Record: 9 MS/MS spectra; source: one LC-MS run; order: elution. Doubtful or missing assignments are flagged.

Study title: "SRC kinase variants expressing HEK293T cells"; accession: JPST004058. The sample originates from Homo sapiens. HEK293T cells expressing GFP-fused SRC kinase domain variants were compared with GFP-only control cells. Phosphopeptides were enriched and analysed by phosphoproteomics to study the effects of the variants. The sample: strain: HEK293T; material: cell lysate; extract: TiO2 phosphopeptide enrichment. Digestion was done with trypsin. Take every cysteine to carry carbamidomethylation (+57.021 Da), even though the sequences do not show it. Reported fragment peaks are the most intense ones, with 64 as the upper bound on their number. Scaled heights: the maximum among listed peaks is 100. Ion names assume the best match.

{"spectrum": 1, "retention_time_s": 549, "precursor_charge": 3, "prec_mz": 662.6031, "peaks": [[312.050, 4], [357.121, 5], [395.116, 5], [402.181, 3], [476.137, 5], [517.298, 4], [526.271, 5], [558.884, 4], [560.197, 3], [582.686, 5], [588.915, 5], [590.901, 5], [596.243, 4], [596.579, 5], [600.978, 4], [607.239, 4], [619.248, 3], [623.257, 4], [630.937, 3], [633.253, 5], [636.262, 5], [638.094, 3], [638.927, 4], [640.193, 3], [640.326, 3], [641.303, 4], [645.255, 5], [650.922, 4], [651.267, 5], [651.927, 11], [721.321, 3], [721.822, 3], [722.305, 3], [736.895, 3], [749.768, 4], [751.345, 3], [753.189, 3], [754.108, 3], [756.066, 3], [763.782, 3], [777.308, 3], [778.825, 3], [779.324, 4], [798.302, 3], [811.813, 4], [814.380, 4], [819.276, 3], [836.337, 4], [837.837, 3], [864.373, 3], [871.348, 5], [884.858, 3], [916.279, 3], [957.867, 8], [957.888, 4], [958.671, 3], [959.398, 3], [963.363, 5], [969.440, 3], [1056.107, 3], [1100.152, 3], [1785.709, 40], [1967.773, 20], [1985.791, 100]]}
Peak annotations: 526.271 y4 | 640.326 y5 +N | 969.440 y8 +DDV | 721.321 y11^2 +TY[+79.9663]K | 778.825 y12^2 +D | 836.337 y13^2 +D | 1785.709 y14 +N | 957.888 y15^2 +E | 638.927 y15^3 | 884.858 y14-NH3^2 | 1985.791 parent | 721.822 y11^2 isotope | 779.324 y12^2 isotope
First choice: AENDDTY[+79.9663]KDDVNHNQK
Chance of being right: 90%
Lower-ranked matches: AENDDT[+79.9663]YKDDVNHNQK (prob. 10%)
Same sequence; the site is what is uncertain.

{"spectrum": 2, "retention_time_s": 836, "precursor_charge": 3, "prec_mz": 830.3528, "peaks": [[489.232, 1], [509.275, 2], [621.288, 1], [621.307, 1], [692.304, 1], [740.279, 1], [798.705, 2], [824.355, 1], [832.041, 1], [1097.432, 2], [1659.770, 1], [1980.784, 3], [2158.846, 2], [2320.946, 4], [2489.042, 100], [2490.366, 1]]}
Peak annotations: 1980.784 y20 | 2320.946 y23 +KPD | 509.275 b5 | 2158.846 b23 | 692.304 b16-NH3^2 | 824.355 parent-H2O^3 | 2489.042 parent
First choice: APKPDGPGGGPGGSHMGGNY[+79.9663]GDDRR
Chance of being right: 50%
Lower-ranked matches: APKPDGPGGGPGGS[+79.9663]HMGGNYGDDRR (prob. 10%)
Same sequence; the site is what is uncertain.

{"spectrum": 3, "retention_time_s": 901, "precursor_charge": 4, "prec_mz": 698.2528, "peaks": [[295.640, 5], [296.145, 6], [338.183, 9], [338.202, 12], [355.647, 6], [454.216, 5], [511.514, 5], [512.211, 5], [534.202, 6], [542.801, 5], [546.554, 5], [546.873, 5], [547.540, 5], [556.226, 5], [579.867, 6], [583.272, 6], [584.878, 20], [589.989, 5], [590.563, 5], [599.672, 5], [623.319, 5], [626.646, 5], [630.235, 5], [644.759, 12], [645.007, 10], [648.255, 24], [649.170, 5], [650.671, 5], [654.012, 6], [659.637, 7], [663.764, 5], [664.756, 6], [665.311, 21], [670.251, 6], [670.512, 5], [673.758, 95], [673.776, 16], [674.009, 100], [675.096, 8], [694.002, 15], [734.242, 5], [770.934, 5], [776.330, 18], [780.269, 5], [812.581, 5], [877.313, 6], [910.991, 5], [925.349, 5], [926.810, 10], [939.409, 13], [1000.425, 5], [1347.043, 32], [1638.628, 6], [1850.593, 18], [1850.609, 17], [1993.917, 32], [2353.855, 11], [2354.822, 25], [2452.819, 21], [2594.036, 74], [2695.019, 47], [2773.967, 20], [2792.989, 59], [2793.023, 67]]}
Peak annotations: 338.183 y2 +YR | 295.640 y4^2 +HD | 776.330 y6 +GE | 939.409 y7 +Y | 556.226 y9^2 +GD | 734.242 b18^3 | 2452.819 b20 +HD | 648.255 y11-H3PO4^2 | 1000.425 b9-NH3 | 877.313 b15-H3PO4^2 | 2354.822 b20-H3PO4 | 673.758 parent-H3PO4^4 | 694.002 parent-NH3^4 | 674.009 parent-H3PO4^4 isotope
First choice: RNSDRSEDGY[+79.9663]HS[+79.9663]DGDYGEHDYR
Chance of being right: 55%
Lower-ranked matches: RNS[+79.9663]DRSEDGYHS[+79.9663]DGDYGEHDYR (prob. 10%); RNSDRS[+79.9663]EDGYHS[+79.9663]DGDYGEHDYR (prob. 10%); RNS[+79.9663]DRSEDGY[+79.9663]HSDGDYGEHDYR (prob. 5%)
Same sequence; the site is what is uncertain.

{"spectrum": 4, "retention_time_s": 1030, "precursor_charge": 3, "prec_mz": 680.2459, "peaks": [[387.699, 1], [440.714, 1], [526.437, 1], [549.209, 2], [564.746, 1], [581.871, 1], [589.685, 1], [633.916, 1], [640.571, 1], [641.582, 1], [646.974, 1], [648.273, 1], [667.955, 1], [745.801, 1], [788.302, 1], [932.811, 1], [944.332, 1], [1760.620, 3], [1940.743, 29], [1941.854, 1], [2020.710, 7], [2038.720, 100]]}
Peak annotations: 549.209 y11^3 | 1760.620 y12 +D | 932.811 b13^2 | 2038.720 parent
First choice: YDDY[+79.9663]RDY[+79.9663]DSPERER
Chance of being right: 25%
Lower-ranked matches: YDDYRDY[+79.9663]DS[+79.9663]PERER (prob. 10%); YDDY[+79.9663]RDYDS[+79.9663]PERER (prob. 10%); Y[+79.9663]DDYRDY[+79.9663]DSPERER (prob. 5%)
Same sequence; the site is what is uncertain.

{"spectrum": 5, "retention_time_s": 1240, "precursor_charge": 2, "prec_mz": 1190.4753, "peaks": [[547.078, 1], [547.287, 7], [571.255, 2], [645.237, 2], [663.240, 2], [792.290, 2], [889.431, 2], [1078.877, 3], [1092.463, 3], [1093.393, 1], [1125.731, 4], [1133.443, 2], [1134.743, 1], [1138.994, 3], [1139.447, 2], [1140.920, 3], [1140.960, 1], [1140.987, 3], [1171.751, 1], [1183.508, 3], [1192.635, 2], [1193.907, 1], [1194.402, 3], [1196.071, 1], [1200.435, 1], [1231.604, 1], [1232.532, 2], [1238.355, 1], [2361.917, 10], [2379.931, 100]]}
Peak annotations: 547.287 y6 | 889.431 y9 +ENV | 663.240 b6 | 792.290 b7 +E | 645.237 b6-H2O | 2379.931 parent
First choice: TSTEDEEPTEEY[+79.9663]ENVGNAASK
Chance of being right: 45%
Lower-ranked matches: TSTEDEEPT[+79.9663]EEYENVGNAASK (prob. 15%)
Same sequence; the site is what is uncertain.

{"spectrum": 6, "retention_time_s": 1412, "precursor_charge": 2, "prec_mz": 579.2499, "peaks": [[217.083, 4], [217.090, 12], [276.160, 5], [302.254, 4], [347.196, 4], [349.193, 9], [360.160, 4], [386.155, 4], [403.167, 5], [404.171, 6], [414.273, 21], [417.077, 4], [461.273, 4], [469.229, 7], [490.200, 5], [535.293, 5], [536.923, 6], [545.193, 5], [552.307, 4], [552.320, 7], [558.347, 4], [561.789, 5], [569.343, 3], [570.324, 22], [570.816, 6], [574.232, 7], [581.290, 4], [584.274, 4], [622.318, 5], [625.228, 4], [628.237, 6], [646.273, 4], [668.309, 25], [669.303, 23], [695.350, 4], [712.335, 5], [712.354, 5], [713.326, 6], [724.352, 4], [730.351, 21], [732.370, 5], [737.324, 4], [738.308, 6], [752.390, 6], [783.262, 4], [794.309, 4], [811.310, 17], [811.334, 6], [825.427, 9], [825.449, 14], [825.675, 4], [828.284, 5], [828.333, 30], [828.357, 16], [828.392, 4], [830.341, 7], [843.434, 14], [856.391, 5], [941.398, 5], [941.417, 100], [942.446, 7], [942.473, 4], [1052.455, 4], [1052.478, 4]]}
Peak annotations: 414.273 y4 | 668.309 y6 +SS[+79.9663] | 828.333 y7 +C | 941.417 y8 +L | 217.083 b2 +SE | 490.200 b4 +LC | 570.324 y6-H3PO4 | 730.351 y7-H3PO4 | 811.310 y7-NH3 | 843.434 y8-H3PO4 | 1052.455 y9-H2O | 856.391 b8-H3PO4 | 403.167 internal ELC
First choice: SELCSS[+79.9663]PLGK
Chance of being right: 80%
Lower-ranked matches: SELCS[+79.9663]SPLGK (prob. 15%)
Same sequence; the site is what is uncertain.

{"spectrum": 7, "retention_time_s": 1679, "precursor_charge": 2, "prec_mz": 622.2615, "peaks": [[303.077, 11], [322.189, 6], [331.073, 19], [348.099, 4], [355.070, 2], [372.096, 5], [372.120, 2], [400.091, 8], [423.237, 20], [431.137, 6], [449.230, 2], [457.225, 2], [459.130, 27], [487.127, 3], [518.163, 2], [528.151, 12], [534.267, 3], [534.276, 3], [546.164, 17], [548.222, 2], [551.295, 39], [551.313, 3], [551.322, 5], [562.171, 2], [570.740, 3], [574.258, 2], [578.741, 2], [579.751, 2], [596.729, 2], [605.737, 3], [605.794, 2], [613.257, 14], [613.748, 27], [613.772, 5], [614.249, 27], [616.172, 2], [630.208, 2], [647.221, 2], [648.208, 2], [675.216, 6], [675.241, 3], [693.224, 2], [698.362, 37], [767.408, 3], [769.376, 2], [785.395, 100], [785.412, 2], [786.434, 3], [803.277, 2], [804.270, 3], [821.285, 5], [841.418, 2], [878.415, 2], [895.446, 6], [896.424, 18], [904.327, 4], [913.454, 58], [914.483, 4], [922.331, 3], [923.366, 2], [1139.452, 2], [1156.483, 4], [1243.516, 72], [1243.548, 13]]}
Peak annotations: 322.189 y2 +FR | 423.237 y3 +T | 551.295 y4 +Q | 698.362 y5 +F | 785.395 y6 +S | 913.454 y7 +Q | 457.225 y7^2 | 1156.483 y8 +Y[+79.9663] | 578.741 y8^2 | 331.073 b2 +SY[+79.9663] | 459.130 b3 +Q | 546.164 b4 +S | 693.224 b5 +F | 821.285 b6 +Q | 922.331 b7 +T | 534.267 y4-NH3 | 895.446 y7-H2O | 896.424 y7-NH3 | 1139.452 y8-NH3 | 528.151 b4-H2O | 675.216 b5-H2O | 803.277 b6-H2O | 804.270 b6-NH3 | 904.327 b7-H2O | 303.077 a2 | 431.137 a3 | 518.163 a4 | 613.257 parent-H2O^2 | 613.748 parent-NH3^2 | 1243.516 parent | 372.096 internal Y[+79.9663]Q | 614.249 parent-NH3^2 isotope
First choice: SY[+79.9663]QSFQTFR
Chance of being right: 99%

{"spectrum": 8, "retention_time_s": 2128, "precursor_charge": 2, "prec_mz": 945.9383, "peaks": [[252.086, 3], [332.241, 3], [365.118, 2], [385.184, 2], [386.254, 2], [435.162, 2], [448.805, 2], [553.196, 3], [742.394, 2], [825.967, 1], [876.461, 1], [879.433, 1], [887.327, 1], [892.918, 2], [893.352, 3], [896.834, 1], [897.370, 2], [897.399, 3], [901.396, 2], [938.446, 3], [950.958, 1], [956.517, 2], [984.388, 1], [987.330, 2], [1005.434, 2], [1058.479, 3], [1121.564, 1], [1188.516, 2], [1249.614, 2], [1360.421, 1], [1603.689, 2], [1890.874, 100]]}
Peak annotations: 1249.614 y9 | 385.184 b6 | 1603.689 b15 | 1890.874 parent
First choice: AGGGAAEQEELHY[+79.9663]IPIR
Chance of being right: 60%

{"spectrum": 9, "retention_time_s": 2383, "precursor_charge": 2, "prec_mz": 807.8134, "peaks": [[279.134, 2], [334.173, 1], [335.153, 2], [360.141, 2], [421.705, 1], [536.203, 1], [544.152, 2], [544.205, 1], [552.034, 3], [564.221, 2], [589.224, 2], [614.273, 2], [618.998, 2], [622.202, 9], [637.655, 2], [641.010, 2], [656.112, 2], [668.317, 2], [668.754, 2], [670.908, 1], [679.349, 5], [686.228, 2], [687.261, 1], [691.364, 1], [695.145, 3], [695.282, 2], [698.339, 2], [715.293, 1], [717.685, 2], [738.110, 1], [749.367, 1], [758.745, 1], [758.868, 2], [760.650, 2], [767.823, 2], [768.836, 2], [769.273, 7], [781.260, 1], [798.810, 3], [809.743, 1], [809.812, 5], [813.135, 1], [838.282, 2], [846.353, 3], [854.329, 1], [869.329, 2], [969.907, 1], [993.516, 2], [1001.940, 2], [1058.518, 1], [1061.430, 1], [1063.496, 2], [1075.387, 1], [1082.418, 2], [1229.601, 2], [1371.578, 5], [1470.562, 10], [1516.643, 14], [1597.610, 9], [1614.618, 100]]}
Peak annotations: 279.134 y2 +PY | 679.349 y5 +PFR | 846.353 y6 +S[+79.9663] | 687.261 y9^2 +HY[+79.9663]F | 1470.562 y10 +P | 622.202 b5 | 769.273 b6 +F | 668.754 b10^2 | 838.282 b7-H3PO4 | 1082.418 b9-H3PO4 | 798.810 parent-H2O^2 | 1614.618 parent
First choice: GSPHY[+79.9663]FS[+79.9663]PFRPY
Chance of being right: 98%